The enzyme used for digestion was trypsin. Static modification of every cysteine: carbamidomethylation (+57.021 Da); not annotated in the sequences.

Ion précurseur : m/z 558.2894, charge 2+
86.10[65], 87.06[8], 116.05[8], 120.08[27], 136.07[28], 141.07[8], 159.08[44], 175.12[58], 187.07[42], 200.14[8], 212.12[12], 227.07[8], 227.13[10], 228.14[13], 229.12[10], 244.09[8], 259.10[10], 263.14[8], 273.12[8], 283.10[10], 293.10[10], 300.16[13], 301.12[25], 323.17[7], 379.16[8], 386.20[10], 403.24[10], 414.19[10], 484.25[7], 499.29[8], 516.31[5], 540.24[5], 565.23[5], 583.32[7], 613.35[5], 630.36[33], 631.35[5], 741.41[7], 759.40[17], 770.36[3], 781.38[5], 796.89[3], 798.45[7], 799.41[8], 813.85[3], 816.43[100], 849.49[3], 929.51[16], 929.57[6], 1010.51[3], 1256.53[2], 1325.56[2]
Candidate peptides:
1. DALGENILDR (confidence 99%)
Share of listed intensity explained: 71% | Backbone bonds with an ion: 7 of 9 | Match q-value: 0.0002 | Neutral mass: 1114.564 Da | Order not fixed by the main ion series: D1-A2, L8-D9
Fragment assignments:
- y7, 816.43
- imm(L/I), 86.10
- y1, 175.12
- a2, 159.08
- b2, 187.07
- y5, 630.36
- GEN internal, 301.12
- y6, 759.40
- y8, 929.51
- NI internal, 228.14
- b3, 300.16
- y3, 403.24
- GEN-H2O internal, 283.10
- LD internal, 229.12
- y3-NH3, 386.20
- imm(N), 87.06
- NI-CO internal, 200.14
- EN internal, 244.09
- y2-NH3, 273.12
- y4-NH3, 499.29
- y7-NH3, 799.41
- y6-H2O, 741.41
- y5-NH3, 613.35
- y4, 516.31